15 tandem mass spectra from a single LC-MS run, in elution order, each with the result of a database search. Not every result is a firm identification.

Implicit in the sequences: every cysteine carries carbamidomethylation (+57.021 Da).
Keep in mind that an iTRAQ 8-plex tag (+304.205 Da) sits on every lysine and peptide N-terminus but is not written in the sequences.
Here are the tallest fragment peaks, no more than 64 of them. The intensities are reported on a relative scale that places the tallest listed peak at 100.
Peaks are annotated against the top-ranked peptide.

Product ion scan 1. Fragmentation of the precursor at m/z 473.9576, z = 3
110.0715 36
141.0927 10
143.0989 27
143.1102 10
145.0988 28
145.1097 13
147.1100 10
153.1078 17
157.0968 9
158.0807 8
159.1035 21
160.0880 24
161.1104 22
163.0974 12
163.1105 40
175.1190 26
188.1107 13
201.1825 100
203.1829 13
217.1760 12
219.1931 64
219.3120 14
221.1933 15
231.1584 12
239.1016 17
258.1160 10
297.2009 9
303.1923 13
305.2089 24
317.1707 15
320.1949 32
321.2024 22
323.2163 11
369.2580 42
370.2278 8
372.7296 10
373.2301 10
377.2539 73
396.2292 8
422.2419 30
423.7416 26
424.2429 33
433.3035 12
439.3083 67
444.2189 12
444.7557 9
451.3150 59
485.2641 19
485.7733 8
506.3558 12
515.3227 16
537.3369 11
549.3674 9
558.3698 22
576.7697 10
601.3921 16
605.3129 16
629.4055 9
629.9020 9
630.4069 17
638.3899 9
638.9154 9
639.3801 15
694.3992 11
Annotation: 451.32 y1; 305.21 cleaved tag; 515.32 b2-NH3; 433.30 y1-H2O; 231.16 b1++; 694.40 y4; 444.76 y6++; 629.41 b3; 396.23 y5++
Peptide: RAPPGADK, high
Chemical formula: C48[13C]14H106N18[15N]2O17
Order taken from the database: G5-D7

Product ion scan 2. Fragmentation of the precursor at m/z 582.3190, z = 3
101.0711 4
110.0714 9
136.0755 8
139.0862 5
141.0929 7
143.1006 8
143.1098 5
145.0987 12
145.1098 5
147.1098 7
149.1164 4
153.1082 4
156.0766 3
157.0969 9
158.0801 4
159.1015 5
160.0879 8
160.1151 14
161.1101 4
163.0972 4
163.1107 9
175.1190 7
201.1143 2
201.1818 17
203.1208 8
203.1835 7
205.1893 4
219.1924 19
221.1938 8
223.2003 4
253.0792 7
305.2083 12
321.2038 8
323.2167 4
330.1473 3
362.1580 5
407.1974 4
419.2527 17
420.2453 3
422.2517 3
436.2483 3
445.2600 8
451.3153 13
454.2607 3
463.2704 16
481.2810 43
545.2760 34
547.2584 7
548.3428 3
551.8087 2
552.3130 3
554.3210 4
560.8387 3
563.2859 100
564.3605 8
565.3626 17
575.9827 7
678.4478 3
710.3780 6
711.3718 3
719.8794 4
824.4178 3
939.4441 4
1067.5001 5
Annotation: 419.25 b1; 565.36 y2; 451.32 y1; 136.08 Imm-Y; 710.38 b3; 1067.50 b6; 939.44 b5; 101.07 Imm-Q; 554.32 a2; 678.45 y3; 548.34 y2-NH3; 824.42 b4
Peptide: NYQNDQINK, high
Chemical formula: C61[13C]14H121N21[15N]2O24
Order taken from the database: Y2-Q3

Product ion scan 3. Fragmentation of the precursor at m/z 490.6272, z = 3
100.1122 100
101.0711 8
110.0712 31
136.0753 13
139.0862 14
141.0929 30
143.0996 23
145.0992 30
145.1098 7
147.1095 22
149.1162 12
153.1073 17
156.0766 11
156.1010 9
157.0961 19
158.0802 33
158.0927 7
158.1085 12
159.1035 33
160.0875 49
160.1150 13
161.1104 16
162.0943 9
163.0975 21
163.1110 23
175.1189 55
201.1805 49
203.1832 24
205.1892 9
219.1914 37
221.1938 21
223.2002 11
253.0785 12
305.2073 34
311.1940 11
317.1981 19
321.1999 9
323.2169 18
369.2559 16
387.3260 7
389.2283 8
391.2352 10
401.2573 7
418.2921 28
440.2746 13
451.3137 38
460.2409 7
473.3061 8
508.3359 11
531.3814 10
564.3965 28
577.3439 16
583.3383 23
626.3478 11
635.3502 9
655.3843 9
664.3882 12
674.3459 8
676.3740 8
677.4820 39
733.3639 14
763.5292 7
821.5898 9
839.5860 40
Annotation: 175.12 y1; 317.20 y3; 369.26 b1++; 577.34 b5++; 733.36 y7; 158.09 y1-NH3
Peptide: KAMVDAAR, high
Chemical formula: C49[13C]14H112N18[15N]2O17S
Order taken from the database: A2-D5

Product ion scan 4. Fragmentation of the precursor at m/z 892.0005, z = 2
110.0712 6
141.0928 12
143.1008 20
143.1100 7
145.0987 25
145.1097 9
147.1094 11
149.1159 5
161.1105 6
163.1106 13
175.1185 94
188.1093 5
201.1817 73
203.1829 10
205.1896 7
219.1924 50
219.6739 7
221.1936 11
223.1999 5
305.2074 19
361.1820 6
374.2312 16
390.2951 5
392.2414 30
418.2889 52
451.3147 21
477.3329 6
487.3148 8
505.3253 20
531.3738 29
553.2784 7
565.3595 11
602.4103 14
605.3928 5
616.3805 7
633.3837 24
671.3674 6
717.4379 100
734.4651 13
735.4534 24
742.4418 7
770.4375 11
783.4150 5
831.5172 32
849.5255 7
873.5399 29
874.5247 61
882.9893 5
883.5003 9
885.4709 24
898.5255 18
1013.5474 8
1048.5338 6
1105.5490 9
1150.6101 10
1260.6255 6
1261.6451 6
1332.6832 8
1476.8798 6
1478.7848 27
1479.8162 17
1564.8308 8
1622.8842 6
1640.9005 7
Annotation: 392.24 b1; 633.38 b3; 735.45 y4; 885.47 b5; 451.31 y1; 505.33 b2; 898.53 y5; 565.36 y2; 770.44 b4; 1150.61 y7; 1105.55 b7; 1332.68 b9; 487.31 b2-H2O; 1013.55 y6; 553.28 b7++; 742.44 a4; 110.07 Imm-H; 1261.65 y8-NH3; 1048.53 b6; 477.33 a2; 605.39 a3; 882.99 precursor-H2O++
Peptide: SIQHDYGINK, very high
Chemical formula: C65[13C]14H127N21[15N]2O23
Order taken from the database: none

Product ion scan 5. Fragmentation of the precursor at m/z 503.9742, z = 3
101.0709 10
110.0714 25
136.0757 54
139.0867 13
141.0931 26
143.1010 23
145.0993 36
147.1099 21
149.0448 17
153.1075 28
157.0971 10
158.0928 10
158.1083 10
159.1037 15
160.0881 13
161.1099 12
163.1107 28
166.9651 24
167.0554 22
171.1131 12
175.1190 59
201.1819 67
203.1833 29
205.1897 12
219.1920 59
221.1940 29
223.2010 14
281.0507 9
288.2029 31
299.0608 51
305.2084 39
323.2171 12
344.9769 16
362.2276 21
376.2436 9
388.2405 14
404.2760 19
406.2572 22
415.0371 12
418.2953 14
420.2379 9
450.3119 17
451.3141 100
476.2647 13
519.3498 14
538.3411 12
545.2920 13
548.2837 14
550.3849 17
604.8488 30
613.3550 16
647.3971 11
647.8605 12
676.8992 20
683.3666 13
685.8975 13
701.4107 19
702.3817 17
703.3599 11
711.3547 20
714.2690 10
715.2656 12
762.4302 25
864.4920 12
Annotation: 451.31 y1; 305.21 cleaved tag; 762.43 b4; 406.26 b1; 550.38 y2; 519.35 b2; 647.40 b3; 101.07 Imm-Q
Peptide: TLQDPTVK, high
Chemical formula: C53[13C]14H116N16[15N]2O20
Order taken from the database: P5-T6

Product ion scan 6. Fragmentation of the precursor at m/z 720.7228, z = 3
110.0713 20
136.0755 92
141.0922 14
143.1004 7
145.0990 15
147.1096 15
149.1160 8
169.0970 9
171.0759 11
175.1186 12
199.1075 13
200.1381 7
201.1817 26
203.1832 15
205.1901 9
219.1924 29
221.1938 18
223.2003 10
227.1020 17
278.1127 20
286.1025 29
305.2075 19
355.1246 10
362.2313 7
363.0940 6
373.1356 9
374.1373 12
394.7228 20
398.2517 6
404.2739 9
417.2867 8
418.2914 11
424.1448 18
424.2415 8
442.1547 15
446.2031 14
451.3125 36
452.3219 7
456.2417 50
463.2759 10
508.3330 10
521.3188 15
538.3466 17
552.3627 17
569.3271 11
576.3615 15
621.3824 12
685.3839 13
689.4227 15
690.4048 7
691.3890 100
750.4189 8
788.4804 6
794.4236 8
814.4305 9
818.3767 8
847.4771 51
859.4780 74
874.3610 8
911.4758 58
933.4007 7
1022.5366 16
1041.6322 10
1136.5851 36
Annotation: 691.39 b4; 136.08 Imm-Y; 859.48 b6; 911.48 y5; 847.48 y5-CH4SO; 456.24 y5++; 451.31 y1; 1136.59 b8; 278.11 YN internal; 538.35 y2; 227.10 PE internal; 1022.54 b7; 521.32 y2-NH3; 576.36 b3; 446.20 PAYN internal; 199.11 PE-CO internal; 685.38 y3; 374.14 PEM[Oxidation] internal; 621.38 y3-CH4SO; 463.28 b2; 169.10 PA internal; 814.43 y4; 424.24 y5-CH4SO++; 362.23 b1
Peptide: GTIDPAYNIPEM[Oxidation]SK, very high
Chemical formula: C81[13C]14H154N22[15N]2O30S
Order taken from the database: P5-A6

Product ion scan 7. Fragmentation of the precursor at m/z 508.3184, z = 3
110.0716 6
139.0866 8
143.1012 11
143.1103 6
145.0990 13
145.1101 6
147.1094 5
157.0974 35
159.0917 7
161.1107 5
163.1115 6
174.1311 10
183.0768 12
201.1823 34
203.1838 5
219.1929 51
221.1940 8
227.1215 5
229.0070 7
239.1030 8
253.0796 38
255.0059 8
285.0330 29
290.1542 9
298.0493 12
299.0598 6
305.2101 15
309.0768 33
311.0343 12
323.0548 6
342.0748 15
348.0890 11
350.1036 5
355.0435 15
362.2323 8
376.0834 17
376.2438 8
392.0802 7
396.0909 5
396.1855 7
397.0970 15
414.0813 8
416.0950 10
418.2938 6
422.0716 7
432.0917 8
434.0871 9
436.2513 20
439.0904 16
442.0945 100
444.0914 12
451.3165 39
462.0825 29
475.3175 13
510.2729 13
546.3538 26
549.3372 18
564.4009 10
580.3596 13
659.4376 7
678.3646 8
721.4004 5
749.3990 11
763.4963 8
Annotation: 451.32 y1; 546.35 b3; 305.21 cleaved tag; 475.32 b2; 564.40 y2; 362.23 b1; 659.44 b4
Peptide: GLALDGQLK, high
Chemical formula: C54[13C]14H119N17[15N]2O19
Order taken from the database: D5-Q7

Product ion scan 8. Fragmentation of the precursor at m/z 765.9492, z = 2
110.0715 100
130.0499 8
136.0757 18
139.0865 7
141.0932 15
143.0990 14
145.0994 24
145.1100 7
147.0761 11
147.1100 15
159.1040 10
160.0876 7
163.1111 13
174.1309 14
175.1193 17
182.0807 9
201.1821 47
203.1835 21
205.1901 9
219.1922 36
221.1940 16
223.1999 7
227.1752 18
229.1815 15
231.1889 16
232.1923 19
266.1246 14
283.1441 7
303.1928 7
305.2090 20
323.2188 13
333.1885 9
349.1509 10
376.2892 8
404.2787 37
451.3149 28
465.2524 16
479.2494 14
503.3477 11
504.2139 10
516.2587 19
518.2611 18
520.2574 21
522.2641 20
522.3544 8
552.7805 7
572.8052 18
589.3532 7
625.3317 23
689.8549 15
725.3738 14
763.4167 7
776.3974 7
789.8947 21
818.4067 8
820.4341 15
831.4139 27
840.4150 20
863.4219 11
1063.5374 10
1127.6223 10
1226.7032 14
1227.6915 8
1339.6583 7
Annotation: 404.28 b1; 451.31 y1; 305.21 cleaved tag; 503.35 b2; 1127.62 y7; 522.35 y2; 376.29 a1
Peptide: VVTEFEAK, high
Chemical formula: C56[13C]14H115N15[15N]2O20
Order taken from the database: T3-E6

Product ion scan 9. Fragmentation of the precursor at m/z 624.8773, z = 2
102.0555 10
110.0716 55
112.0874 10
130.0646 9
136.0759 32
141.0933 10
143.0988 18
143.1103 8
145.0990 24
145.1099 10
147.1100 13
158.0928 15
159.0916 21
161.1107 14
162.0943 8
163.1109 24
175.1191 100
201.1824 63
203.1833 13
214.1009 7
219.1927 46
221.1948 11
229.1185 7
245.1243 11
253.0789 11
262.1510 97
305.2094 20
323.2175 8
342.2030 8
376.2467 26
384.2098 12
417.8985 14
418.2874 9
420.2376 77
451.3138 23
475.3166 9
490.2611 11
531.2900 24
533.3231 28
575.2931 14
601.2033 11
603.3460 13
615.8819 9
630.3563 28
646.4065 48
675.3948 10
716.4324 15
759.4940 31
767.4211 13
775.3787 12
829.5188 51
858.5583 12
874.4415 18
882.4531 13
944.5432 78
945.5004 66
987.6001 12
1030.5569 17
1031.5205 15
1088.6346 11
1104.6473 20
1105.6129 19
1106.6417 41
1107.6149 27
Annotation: 175.12 y1; 262.15 y2; 420.24 b1; 829.52 y7; 646.41 b3; 759.49 b4; 533.32 b2; 716.43 y6; 158.09 y1-NH3; 603.35 y5; 987.60 b6; 858.56 b5; 245.12 y2-NH3; 490.26 y4; 112.09 Imm-R-NH3; 102.06 Imm-E; 342.20 IVE internal
Peptide: DLLIVESR, very high
Chemical formula: C48[13C]7H97N14[15N]O17
Order taken from the database: none

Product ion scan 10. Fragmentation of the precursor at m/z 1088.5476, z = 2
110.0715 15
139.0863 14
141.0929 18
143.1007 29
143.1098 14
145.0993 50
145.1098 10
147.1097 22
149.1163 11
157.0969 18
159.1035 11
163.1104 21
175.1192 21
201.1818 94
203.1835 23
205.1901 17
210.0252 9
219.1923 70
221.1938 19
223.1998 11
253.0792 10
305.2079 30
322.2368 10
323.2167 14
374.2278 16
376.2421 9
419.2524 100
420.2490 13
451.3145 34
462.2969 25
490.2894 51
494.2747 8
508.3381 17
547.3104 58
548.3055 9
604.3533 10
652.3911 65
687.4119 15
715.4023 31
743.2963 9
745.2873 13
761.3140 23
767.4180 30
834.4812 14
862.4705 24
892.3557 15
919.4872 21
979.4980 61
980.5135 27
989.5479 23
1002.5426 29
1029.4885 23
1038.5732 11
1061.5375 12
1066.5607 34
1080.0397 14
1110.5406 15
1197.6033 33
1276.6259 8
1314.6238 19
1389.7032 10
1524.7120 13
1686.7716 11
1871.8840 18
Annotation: 419.25 b1; 652.39 y4; 979.50 y7; 547.31 b3; 490.29 b2; 451.31 y1; 1066.56 b8; 1197.60 b9; 715.40 b5; 767.42 y5; 462.30 a2; 862.47 b6; 919.49 b7; 1314.62 y10; 508.34 y2; 1110.54 y8; 687.41 a5; 1080.04 precursor-NH3++; 1524.71 b12; 1276.63 b10-H2O
Peptide: NAGPAFGFMPDDGSGK, very high
Chemical formula: C82[13C]14H146N24[15N]2O29S
Order taken from the database: P4-A5, P10-D11, G13-S14

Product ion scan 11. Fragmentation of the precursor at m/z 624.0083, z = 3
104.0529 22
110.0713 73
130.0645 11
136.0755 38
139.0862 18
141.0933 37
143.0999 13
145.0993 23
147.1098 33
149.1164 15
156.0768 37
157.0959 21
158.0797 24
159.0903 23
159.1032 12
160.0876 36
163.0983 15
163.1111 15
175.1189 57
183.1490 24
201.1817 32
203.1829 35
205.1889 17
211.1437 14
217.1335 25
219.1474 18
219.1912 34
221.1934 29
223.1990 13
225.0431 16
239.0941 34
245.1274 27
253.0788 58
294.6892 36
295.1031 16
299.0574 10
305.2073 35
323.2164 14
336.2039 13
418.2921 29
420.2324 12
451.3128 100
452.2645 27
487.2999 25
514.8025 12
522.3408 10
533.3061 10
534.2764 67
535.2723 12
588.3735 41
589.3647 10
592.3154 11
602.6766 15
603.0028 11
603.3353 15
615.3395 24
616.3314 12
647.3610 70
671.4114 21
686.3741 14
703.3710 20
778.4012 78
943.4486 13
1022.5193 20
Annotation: 451.31 y1; 778.40 b4; 110.07 Imm-H; 647.36 b3; 534.28 b2; 588.37 y2; 294.69 y2++; 305.21 cleaved tag; 104.05 Imm-M; 671.41 y3-CH4SO; 1022.52 b6; 602.68 precursor-CH4SO+++
Peptide: NDLMPFLM[Oxidation]HK, very high
Chemical formula: C70[13C]14H136N20[15N]2O21S2
Order taken from the database: N1-D2, P5-F6, L7-M8

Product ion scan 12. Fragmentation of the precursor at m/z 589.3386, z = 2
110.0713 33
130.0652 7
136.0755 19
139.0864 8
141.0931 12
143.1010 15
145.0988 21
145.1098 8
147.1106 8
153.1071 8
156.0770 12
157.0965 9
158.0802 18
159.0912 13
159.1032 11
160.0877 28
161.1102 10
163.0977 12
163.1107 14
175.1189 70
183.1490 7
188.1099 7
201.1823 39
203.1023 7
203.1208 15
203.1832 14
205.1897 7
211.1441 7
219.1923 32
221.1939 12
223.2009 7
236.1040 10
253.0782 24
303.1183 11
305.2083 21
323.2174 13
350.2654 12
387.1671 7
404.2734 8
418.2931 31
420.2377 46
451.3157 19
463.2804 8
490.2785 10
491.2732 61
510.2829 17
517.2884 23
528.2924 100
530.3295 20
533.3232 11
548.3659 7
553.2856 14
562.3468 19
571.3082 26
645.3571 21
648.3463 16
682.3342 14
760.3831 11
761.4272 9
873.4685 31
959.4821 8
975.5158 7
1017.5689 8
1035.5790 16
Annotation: 175.12 y1; 418.29 b1; 645.36 y5; 530.33 y4; 648.35 b3; 533.32 b2; 760.38 y6; 761.43 b4
Peptide: IDDLIER, very low / IDDILER, very low / LDDILER, very low
Leucine and isoleucine cannot be told apart here.

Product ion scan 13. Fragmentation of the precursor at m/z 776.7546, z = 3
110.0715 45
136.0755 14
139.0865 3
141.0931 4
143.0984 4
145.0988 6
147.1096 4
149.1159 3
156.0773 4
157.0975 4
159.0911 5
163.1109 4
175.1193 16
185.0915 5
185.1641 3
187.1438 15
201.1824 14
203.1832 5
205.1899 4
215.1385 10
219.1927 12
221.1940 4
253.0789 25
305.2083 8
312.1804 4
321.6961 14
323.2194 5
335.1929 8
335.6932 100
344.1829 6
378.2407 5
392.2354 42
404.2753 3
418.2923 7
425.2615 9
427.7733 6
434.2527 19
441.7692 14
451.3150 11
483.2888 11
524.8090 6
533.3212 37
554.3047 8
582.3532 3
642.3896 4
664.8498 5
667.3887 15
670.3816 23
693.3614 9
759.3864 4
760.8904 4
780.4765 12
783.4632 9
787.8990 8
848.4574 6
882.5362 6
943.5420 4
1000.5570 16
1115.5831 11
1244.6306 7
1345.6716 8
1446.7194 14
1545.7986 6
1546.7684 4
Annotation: 335.69 b3++; 110.07 Imm-H; 392.24 b4++; 533.32 b2; 670.38 b3; 434.25 b1; 175.12 y1; 1000.56 y8; 667.39 y5; 441.77 b5++; 1446.72 y12; 136.08 Imm-Y; 780.48 y6; 483.29 b6-H2O++; 1115.58 y9; 425.26 y3; 693.36 b10++; 783.46 b4; 554.30 y4; 1345.67 y11; 1244.63 y10; 1545.80 y13; 882.54 b5; 664.85 b9++; 312.18 y2; 943.54 y7; 642.39 a3
Peptide: EVHLVTTEDGYILELHR, very high
Chemical formula: C97[13C]7H166N27[15N]O32
Order taken from the database: none

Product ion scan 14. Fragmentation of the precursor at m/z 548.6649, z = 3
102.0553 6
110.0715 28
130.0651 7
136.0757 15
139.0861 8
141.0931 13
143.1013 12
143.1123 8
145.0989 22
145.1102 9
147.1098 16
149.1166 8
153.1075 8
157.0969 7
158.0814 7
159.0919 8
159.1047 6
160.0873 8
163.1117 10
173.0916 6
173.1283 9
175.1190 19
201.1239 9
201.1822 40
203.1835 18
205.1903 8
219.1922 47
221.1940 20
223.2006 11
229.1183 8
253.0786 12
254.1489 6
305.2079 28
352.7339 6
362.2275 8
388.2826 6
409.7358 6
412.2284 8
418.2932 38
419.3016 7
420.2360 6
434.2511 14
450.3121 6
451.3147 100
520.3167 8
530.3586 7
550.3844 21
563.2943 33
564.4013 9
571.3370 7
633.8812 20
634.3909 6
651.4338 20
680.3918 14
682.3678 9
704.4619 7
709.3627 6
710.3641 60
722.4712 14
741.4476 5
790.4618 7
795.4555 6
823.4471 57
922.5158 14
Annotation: 451.31 y1; 710.36 b3; 823.45 b4; 563.29 b2; 550.38 y2; 651.43 y3; 722.47 y4; 922.52 b5; 434.25 b1; 682.37 a3; 704.46 y4-H2O; 102.06 Imm-E; 795.46 a4; 352.73 y4-H2O++
Peptide: EEFLVATVK, very high
Chemical formula: C62[13C]14H126N16[15N]2O21
Order taken from the database: none

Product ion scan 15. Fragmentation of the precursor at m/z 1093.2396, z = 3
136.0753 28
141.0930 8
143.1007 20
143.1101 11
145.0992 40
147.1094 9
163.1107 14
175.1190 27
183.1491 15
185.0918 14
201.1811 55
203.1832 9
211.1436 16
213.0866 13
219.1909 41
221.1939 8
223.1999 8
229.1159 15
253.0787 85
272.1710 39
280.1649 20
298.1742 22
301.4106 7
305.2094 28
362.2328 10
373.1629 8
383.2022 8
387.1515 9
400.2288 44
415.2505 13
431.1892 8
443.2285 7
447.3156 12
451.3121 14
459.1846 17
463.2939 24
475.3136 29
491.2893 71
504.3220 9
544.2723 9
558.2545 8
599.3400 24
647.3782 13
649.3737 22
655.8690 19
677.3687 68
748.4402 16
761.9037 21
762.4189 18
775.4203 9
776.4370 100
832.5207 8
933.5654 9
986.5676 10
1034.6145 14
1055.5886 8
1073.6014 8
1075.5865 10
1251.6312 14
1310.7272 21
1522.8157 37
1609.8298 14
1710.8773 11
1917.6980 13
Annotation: 776.44 b3; 491.29 b1; 677.37 b2; 400.23 y3; 1522.82 y10; 305.21 cleaved tag; 136.08 Imm-Y; 175.12 y1; 463.29 a1; 649.37 a2; 298.17 PLS internal; 761.90 y10++; 1310.73 y8; 280.16 PLS-H2O internal; 655.87 y8++; 748.44 a3; 211.14 PL internal; 183.15 PL-CO internal; 185.09 SP internal; 1034.61 y6; 1609.83 y11; 1251.63 y19++; 213.09 PD internal; 1710.88 y12; 986.57 b5; 933.57 y5; 383.20 y3-NH3; 1073.60 b6; 1055.59 b6-H2O; 832.52 y4
Peptide: WWVPLSYTTETSPDFETTKPQR, very high
Chemical formula: C137[13C]14H225N35[15N]2O44
Order taken from the database: P4-L5, Y7-E10, P13-D14, F15-E16, P20-Q21

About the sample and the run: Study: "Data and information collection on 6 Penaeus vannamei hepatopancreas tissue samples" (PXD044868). The sample derives from Penaeus vannamei. Hepatopancreas protein extraction, iTRAQ labelling of pooled subgroups (3 per group), LC-MS/MS on a Q Exactive HF. Sample conditions: material: hepatopancreas; treatment: white spot syndrome virus infection; time: 12 h post infection. Proteolysis was carried out with trypsin. The experiment used Q Exactive HF as its mass spectrometer.